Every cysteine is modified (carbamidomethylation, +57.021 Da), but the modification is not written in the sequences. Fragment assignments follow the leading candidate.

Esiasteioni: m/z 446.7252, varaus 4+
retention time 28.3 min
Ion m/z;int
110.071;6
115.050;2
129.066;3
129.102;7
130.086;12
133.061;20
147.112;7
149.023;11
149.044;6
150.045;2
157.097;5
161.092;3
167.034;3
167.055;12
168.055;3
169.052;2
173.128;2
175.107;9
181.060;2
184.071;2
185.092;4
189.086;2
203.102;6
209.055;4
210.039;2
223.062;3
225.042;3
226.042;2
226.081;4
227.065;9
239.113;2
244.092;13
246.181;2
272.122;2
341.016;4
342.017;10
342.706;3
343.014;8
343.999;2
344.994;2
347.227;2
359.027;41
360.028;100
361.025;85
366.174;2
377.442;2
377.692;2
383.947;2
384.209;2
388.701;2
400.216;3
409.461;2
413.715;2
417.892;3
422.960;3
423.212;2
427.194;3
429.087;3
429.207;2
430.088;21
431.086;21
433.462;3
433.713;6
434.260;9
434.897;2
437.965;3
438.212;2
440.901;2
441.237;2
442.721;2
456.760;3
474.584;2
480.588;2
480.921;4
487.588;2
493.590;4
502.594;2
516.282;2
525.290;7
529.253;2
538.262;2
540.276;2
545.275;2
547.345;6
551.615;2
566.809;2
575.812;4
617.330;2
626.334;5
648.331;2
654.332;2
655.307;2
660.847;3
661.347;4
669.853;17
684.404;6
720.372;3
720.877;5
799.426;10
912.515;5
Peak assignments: 147.112 y1+ +K, 246.181 y2+ +V, 347.227 y3+ +T, 434.260 y4+ +S, 547.345 y5+ +I, 684.404 y6+ +H, 342.706 y6++, 799.426 y7+ +N(deam), 400.216 y7++, 912.515 y8+ +I, 456.760 y8++, 525.290 y9++ +H, 575.812 y10++ +T, 384.209 y10+++, 626.334 y11++ +T, 417.892 y11+++, 669.853 y12++ +S, 720.372 y13++ +T, 480.588 y13+++, 244.092 b2+ +DQ, 129.102 y1-H2O+, 130.086 y1-NH3+, 516.282 y9-H2O++, 566.809 y10-H2O++, 617.330 y11-H2O++, 660.847 y12-H2O++, 661.347 y12-NH3++, 226.081 b2-H2O+, 227.065 b2-NH3+, 366.174 int HIN(deam), 427.194 int STTH, 110.071 immonium H, 480.921 y13+++ 13C, 720.877 y13++ 13C
Proposed sequence: DQTTSTTHIN(deam)HISTVK
Posterior probability: 99%
Could also be: none found
Chemical formula: C74H122N22O29; Mass error: -1.7 ppm; Backbone bonds with an ion: 14 of 15; Protein match: Protein FAM171B (FAM171B, Q6P995); Observed mass: 1782.872 Da; Order not fixed by the main ion series: D1-Q2

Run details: Species: Homo sapiens. Digestion protease: trypsin. The fragmentation method was HCD.